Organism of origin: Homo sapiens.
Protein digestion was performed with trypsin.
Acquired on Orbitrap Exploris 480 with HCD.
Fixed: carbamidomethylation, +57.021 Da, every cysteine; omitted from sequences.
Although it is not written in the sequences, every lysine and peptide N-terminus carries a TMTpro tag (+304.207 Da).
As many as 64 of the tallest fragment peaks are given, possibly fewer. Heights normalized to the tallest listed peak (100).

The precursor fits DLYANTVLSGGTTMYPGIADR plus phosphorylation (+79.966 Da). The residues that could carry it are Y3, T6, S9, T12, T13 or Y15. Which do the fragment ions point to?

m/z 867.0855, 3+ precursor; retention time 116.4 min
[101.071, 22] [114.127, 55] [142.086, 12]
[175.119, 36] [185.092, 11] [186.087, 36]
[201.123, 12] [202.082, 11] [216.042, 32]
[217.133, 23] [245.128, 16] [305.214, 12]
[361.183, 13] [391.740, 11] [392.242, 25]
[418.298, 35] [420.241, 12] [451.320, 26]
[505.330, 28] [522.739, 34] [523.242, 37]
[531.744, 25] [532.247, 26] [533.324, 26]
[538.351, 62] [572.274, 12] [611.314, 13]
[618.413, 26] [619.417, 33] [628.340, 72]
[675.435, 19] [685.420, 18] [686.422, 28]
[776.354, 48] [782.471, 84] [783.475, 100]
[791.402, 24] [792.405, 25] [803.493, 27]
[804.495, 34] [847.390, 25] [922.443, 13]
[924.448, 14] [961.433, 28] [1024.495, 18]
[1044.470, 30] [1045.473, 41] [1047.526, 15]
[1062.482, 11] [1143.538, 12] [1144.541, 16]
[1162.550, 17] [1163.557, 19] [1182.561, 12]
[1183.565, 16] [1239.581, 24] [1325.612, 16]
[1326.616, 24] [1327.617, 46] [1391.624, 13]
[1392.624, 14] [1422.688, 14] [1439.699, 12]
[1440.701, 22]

Y3, not T6, is consistent with b_3 at 776.354, b_4 at 847.390 and b_5 at 961.433. Compatible with b_3 at 776.354, b_4 at 847.390 and b_5 at 961.433: Y3. Not compatible: S9. Ion evidence (b_3 at 776.354, b_4 at 847.390 and b_5 at 961.433) fits Y3, not T12. Position of the modification: Y3. Written out: DLY[+79.9663]ANTVLSGGTTMYPGIADR.

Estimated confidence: 0.99
Peak labels:
y_6: 628.340
b_3: 776.354
y_1: 175.119
Imm-Y(ph): 216.042
b_6-H2O: 1044.470
b_5: 961.433
a_2: 505.330
b_2: 533.324
a_1: 392.242
b_4: 847.390
y_7: 791.402
y_13 M+1: 1326.616
y_11-H2O: 1163.557
b_7-H2O M+1: 1144.541
y_13: 1325.612
y_6-NH3: 611.314
y_3: 361.183
y_8: 922.443
tag ion: 305.214
b_7-H2O: 1143.538
b_1: 420.241
internal-SGG: 202.082
b_6: 1062.482